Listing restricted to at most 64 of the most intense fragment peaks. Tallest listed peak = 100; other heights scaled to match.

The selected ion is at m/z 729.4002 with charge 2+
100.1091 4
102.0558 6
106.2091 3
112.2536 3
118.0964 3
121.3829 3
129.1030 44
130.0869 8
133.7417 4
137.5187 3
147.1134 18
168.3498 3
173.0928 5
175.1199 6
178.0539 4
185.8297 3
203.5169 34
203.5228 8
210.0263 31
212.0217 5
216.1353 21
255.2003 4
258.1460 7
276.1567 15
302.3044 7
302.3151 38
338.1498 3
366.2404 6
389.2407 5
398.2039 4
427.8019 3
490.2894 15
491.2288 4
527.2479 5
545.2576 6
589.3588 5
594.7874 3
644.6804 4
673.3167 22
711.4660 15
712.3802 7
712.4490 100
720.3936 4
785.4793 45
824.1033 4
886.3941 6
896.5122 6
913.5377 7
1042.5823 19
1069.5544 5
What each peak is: 147.1134 = y1 | 276.1567 = y2 | 389.2407 = y3 | 490.2894 = y4 | 589.3588 = y5 | 785.4793 = y7 | 913.5377 = y8 | 1042.5823 = y9 | 545.2576 = b5 | 673.3167 = b6 | 1069.5544 = b10 | 129.1030 = y1-H2O | 130.0869 = y1-NH3 | 258.1460 = y2-H2O | 896.5122 = y8-NH3 | 398.2039 = b4-H2O | 527.2479 = b5-H2O | 102.0558 = a1 | 173.0928 = a2 | 720.3936 = parent-H2O++
Hits: {"EASKEQPVVTLEK": "almost certain, 99%"}
Calculated monoisotopic mass: 1456.7773 Da
Mass error: +5.8 ppm
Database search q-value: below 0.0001
Source protein: Nuclear autoantigenic sperm protein (NASP, Q2T9P4)
Protein's organism: Bos taurus
Order not shown by the fragments: E1-K4, P7-V8

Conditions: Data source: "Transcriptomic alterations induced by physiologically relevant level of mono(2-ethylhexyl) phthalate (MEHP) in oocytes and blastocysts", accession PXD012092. The sample is from Bos taurus. The protease here was trypsin. The mass spectrometer used for acquisition was Q Exactive.